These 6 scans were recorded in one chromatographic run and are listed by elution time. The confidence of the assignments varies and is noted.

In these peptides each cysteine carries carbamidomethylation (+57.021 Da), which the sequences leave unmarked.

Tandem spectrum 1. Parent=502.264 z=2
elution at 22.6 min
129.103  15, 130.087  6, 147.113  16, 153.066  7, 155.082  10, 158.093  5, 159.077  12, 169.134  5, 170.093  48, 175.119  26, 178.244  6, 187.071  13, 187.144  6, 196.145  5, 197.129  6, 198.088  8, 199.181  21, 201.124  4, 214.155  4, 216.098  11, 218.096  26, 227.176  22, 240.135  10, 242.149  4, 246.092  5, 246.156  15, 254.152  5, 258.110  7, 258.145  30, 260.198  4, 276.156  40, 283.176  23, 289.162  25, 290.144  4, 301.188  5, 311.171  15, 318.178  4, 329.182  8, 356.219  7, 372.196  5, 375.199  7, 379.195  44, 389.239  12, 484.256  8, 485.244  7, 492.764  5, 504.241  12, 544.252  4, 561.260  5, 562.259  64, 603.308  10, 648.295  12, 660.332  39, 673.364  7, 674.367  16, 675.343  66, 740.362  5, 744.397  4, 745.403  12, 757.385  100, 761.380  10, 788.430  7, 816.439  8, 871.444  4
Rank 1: GGTILGTN(deam)NR
Posterior probability: 65%
Other candidates: GGTILGTNN(deam)R (30%)
Peak annotations for the leading candidate: 158.093 y1-NH3, 175.119 y1, 198.088 b3-H2O, 216.098 b3, 289.162 y2, 301.188 a4, 311.171 b4-H2O, 329.182 b4, 544.252 y5-H2O, 562.259 y5, 675.343 y6, 788.430 y7

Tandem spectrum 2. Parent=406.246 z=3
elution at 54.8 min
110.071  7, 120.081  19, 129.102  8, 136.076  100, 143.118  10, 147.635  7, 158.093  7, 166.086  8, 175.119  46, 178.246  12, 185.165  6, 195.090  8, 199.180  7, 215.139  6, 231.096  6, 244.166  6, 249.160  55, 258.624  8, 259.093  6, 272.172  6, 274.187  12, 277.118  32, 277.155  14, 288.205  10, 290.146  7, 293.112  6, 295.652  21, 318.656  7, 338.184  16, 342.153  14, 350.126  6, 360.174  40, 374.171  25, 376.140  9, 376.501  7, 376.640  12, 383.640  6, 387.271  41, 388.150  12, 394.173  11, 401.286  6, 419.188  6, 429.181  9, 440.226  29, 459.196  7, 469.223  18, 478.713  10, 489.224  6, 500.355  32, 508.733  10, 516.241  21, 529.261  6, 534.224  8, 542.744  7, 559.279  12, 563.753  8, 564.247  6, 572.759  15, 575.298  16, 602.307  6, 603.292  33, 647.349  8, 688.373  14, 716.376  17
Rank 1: GRPEYLILVR as its M+1 isotope
Posterior probability: 99%
Other candidates: none found
Chemical formula: C56H94N16O14 | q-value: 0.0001
Peak annotations: 136.076 imm. Y, 158.093 y1-NH3, 175.119 y1, 274.187 y2, 387.271 y3, 440.226 b4, 500.355 y4, 575.298 a5, 603.292 b5, 688.373 a6, 716.376 b6

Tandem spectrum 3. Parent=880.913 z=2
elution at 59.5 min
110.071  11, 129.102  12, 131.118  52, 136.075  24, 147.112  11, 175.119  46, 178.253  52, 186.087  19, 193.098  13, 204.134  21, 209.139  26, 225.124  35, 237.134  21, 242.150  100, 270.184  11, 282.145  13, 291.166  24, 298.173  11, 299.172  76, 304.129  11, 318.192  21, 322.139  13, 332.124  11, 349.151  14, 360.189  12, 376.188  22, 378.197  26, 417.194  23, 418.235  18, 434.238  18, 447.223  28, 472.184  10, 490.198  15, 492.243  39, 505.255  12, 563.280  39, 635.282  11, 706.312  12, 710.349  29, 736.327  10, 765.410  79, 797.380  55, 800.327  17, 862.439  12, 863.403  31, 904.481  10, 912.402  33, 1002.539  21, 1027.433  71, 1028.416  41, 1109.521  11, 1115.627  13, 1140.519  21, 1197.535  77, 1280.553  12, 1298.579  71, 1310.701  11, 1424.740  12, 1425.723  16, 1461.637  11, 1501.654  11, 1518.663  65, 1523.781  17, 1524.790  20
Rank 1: LQGYTGIDDSFANSSGK as its M+1 isotope
Posterior probability: 99%
Other candidates: none found
Chemical formula: C75H114N20O29 | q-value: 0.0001
Peak annotations: 129.102 y1-H2O, 136.075 imm. Y, 147.112 y1, 186.087 int QG, 204.134 y2, 225.124 b2-NH3, 242.150 b2, 282.145 b3-NH3, 291.166 y3, 299.172 b3, 304.129 int GYT-H2O, 322.139 int GYT, 349.151 int QGY, 360.189 y4-H2O, 378.197 y4, 492.243 y5, 563.280 b5, 710.349 y7, 797.380 y8, 912.402 y9, 1027.433 y10, 1140.519 y11, 1197.535 b11, 1280.553 y13-H2O, 1298.579 y13, 1461.637 y14, 1501.654 y15-NH3, 1518.663 y15

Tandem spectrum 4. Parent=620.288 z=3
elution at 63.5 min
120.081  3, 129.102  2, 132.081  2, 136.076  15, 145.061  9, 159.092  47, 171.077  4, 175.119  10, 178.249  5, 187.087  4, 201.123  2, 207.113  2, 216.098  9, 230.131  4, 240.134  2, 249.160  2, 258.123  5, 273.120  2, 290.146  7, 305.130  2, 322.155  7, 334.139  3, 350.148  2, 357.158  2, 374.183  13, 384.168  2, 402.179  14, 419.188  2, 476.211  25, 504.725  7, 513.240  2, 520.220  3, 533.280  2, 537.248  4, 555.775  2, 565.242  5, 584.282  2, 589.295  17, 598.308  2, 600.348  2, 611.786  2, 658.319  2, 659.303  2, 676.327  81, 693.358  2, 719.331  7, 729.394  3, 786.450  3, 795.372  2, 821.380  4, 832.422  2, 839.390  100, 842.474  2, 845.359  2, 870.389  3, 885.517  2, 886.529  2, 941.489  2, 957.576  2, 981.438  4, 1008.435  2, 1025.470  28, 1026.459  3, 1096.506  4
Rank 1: NPWGGSYTYINDTNQK as its M+1 isotope
Posterior probability: 60%
Other candidates: none of these (40%)
Peak annotations: 129.102 y1-H2O, 136.076 imm. Y, 159.092 imm. W, 719.331 y6, 832.422 y7, 845.359 b8-H2O, 1008.435 b9-H2O, 1096.506 y9

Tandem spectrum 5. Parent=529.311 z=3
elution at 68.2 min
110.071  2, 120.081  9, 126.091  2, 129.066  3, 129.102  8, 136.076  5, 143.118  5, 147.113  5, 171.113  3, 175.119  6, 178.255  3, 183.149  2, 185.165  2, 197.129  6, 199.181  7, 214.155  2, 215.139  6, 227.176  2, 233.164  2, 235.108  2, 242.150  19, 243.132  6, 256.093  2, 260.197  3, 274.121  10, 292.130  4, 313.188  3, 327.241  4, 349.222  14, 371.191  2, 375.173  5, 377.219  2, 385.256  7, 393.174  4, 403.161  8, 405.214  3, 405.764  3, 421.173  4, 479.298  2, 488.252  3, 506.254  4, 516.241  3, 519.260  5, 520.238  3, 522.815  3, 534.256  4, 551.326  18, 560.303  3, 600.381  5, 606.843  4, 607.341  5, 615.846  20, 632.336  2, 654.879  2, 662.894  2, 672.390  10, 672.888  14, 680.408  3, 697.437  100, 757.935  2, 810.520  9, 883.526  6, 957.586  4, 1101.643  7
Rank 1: AGLLEGSFIPSKPIR as its M+1 isotope
Posterior probability: 99%
Other candidates: none found
Chemical formula: C73H121N19O20 | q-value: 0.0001
Peak annotations: 120.081 imm. F, 129.066 b2, 143.118 int GL-CO, 171.113 int GL, 175.119 y1, 199.181 int LL-CO, 214.155 a3, 215.139 int LE-CO, 227.176 int LL, 235.108 int SF, 242.150 b3, 243.132 int LE, 274.121 int GSF-H2O, 292.130 int GSF, 313.188 int PSK, 349.222 y6^2, 385.256 y3, 405.214 int GSFI, 405.764 y7^2, 421.173 int EGSF, 479.298 y8^2, 522.815 y9^2, 551.326 y10^2, 600.381 y5, 606.843 y11-H2O^2, 607.341 y11-H2O^2+i, 615.846 y11^2, 672.390 y12^2, 672.888 y12^2+i, 680.408 y6-NH3, 697.437 y6, 810.520 y7, 957.586 y8, 1101.643 y10

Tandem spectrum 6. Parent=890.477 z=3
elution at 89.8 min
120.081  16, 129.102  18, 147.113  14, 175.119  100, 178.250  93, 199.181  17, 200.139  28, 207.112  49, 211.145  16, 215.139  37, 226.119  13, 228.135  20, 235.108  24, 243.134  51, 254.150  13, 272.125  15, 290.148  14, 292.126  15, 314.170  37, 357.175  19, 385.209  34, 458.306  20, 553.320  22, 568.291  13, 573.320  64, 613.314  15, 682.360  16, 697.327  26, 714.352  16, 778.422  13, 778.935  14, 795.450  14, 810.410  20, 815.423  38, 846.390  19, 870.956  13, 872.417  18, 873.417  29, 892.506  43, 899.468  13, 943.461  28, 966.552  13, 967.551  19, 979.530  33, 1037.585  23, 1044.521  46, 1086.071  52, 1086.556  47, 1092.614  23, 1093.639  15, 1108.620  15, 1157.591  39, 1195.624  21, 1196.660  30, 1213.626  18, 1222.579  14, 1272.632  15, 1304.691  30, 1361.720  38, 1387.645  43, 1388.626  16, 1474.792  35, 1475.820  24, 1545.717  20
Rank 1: LEAALPLYGHELGPDISPLEAGLHR as its M+1 isotope
Posterior probability: 99%
Other candidates: none found
Chemical formula: C121H190N32O36 | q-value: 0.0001
Peak annotations: 175.119 y1, 215.139 a2, 243.134 b2, 272.125 int EAA, 314.170 b3, 385.209 b4, 553.320 y5, 568.291 int PLYGH, 682.360 y6, 697.327 int PLYGHE, 778.422 y7-NH3, 795.450 y7, 870.956 y16^2, 892.506 y8, 899.468 y17^2, 979.530 y9, 1086.071 y20^2, 1092.614 y10, 1304.691 y12, 1361.720 y13, 1474.792 y14

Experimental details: This sample is of Moorella thermoacetica ATCC 39073 origin. Conditions of this sample: strain: ATCC 39073. Digestion enzyme: trypsin. Note that the data were acquired on Orbitrap Fusion Lumos with HCD fragmentation.